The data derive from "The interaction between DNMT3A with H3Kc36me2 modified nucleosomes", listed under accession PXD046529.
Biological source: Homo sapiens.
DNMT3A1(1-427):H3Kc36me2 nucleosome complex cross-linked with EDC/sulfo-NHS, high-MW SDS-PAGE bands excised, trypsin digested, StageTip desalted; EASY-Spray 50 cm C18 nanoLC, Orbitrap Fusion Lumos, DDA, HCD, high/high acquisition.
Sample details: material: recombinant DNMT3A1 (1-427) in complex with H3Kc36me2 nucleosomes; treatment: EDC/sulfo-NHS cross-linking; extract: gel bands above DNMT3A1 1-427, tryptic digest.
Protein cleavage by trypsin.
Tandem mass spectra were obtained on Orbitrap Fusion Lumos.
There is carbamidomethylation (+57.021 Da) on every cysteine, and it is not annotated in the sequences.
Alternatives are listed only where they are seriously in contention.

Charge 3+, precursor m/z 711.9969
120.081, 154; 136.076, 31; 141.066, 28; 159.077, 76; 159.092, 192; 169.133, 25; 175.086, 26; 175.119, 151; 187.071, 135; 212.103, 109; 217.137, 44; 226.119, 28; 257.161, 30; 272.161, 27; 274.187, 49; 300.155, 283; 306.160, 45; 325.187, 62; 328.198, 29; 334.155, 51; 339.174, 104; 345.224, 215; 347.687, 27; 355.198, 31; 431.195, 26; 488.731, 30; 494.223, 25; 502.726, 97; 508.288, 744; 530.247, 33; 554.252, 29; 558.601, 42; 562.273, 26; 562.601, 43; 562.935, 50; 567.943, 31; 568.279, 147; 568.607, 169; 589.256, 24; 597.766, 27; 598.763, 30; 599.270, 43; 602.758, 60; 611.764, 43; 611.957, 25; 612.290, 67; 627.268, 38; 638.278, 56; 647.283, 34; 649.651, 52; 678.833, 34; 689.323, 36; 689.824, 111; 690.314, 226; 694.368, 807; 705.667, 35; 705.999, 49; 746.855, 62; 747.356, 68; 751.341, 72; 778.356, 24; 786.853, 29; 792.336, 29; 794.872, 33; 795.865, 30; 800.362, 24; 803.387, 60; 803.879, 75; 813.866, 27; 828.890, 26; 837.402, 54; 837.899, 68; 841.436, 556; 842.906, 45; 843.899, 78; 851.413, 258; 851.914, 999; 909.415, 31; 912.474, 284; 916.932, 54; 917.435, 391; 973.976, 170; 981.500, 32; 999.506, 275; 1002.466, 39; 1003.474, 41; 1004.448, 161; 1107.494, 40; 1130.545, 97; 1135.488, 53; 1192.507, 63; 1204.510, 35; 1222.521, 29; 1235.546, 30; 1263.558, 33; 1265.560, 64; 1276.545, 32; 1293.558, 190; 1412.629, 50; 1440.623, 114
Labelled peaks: none made
Peptide call: not identified